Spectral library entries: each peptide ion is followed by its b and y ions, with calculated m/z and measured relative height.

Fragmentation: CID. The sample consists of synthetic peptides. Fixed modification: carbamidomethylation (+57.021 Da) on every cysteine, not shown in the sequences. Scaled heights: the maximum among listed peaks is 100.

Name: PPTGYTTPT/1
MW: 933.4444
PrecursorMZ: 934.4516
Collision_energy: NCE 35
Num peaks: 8
296.160 7 b3
353.182 7 b4
419.214 5 y4
516.245 45 b5
617.293 33 b6
718.341 100 b7
815.393 24 b8
837.399 15 y8

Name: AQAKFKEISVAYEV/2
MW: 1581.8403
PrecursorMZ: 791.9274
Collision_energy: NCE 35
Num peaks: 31
247.129 2 y2
271.140 4 b3
399.235 4 b4
410.192 9 y3
458.766 1 b8 2+
481.229 7 y4
502.282 1 b9 2+
519.279 1 y9 2+
546.303 9 b5
551.816 4 b10 2+
580.298 4 y5
587.335 11 b11 2+
656.861 9 y11 2+
667.330 12 y6
668.867 47 b12 2+
674.398 8 b6
692.380 12 y12 2+
733.388 100 b13 2+
756.409 4 y13 2+
780.414 4 y7
803.441 5 b7
909.456 4 y8
916.525 39 b8
1003.557 10 b9
1037.551 7 y9
1102.625 45 b10
1173.663 33 b11
1184.620 16 y10
1312.715 2 y11
1336.726 8 b12
1383.752 3 y12

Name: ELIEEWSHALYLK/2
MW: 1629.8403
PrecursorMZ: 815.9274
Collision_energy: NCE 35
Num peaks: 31
243.134 11 b2
260.197 10 y2
356.218 5 b3
372.724 10 y6 2+
423.260 36 y3
485.261 8 b4
509.279 3 y8 2+
536.344 25 y4
548.259 1 b9 2+
573.801 12 y9 2+
604.801 3 b10 2+
607.381 31 y5
614.303 8 b5
638.322 36 y10 2+
686.333 9 b11 2+
694.864 88 y11 2+
742.875 2 b12 2+
744.440 45 y6
751.406 24 y12 2+
800.383 8 b6
831.472 72 y7
887.415 8 b7
1017.552 100 y8
1024.473 12 b8
1095.510 25 b9
1146.594 61 y9
1208.595 50 b10
1275.637 57 y10
1371.658 37 b11
1388.721 12 y11
1484.742 28 b12

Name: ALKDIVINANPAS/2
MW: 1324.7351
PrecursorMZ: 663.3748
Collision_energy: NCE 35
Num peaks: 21
274.140 24 y3
313.223 1 b3
388.183 13 y4
428.250 3 b4
459.220 8 y5
526.809 1 b10 2+
541.334 23 b5
571.314 5 y11 2+
573.263 70 y6
575.335 5 b11 2+
610.854 35 b12 2+
627.856 5 y12 2+
640.403 62 b6
686.347 38 y7
753.487 100 b7
785.415 21 y8
867.530 14 b8
938.567 24 b9
1013.526 7 y10
1052.610 43 b10
1141.621 2 y11